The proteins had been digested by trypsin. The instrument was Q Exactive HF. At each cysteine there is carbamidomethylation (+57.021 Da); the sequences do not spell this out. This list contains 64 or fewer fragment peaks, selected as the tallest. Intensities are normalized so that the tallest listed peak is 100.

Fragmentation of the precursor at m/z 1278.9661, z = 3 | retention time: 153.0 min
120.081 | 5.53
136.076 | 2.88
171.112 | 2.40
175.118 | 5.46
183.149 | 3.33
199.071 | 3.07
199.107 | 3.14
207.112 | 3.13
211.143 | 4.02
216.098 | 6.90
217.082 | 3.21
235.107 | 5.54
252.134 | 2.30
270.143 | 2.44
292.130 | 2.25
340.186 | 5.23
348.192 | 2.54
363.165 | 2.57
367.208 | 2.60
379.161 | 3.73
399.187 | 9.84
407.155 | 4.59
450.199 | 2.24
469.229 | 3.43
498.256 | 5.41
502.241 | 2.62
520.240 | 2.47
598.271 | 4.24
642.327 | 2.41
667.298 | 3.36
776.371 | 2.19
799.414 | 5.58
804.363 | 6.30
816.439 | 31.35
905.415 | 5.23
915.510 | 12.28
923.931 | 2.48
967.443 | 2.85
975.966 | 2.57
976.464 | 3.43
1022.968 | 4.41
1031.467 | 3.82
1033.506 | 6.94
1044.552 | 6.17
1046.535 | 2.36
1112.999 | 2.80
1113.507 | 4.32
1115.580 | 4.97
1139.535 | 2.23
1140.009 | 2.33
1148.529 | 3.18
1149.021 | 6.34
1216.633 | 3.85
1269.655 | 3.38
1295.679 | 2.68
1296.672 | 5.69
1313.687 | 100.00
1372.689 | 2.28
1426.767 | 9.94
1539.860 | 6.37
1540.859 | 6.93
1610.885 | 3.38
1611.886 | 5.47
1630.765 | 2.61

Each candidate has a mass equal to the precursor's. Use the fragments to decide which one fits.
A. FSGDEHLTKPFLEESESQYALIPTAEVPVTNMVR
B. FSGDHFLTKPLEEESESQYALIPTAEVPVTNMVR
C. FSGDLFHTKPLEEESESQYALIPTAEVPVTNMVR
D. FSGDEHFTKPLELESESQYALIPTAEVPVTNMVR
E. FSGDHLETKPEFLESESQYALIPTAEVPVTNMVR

Choice C (FSGDLFHTKPLEEESESQYALIPTAEVPVTNMVR). Matched b and y ion counts: 20 for A, 23 for B, 25 for C, 19 for D and 19 for E.

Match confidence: near certain
Assignments: 1313.687 (y12), 816.439 (y7), 915.510 (y8), 1426.767 (y13), 399.187 (int PTAE), 1033.506 (b9), 1540.859 (y14 isotope), 216.098 (int SQ), 1539.860 (y14), 804.363 (b7), 1044.552 (y9), 1296.672 (y12-NH3), 799.414 (y7-NH3), 235.107 (b2), 120.081 (imm. F), 1611.886 (y15 isotope), 175.118 (y1), 498.256 (int PTAEV), 905.415 (b8), 340.186 (int PLE), 1115.580 (y10), 407.155 (b4), 1022.968 (b18-NH3++), 1113.507 (b19++ isotope), 598.271 (int PLEEE), 211.143 (int PL), 1216.633 (y11), 1031.467 (b18++), 379.161 (a4), 469.229 (int PLEE), 1610.885 (y15), 667.298 (b6), 183.149 (int PL-CO), 217.082 (int ES), 1148.529 (b20++), 199.107 (int PT), 207.112 (a2), 199.071 (int ES-H2O), 136.076 (imm. Y), 967.443 (b17++), 1112.999 (b19++), 1295.679 (y12-H2O), 502.241 (y4-NH3), 1630.765 (b14), 367.208 (int HTK), 363.165 (int QYA), 348.192 (int YAL), 923.931 (b16++), 520.240 (b5), 270.143 (int PTA), 642.327 (int PVTNMV), 171.112 (int PT-CO), 1140.009 (b20-NH3++), 252.134 (int PTA-H2O), 1372.689 (b12), 292.130 (b3), 450.199 (int SQYA), 1139.535 (b20-H2O++), 776.371 (a7)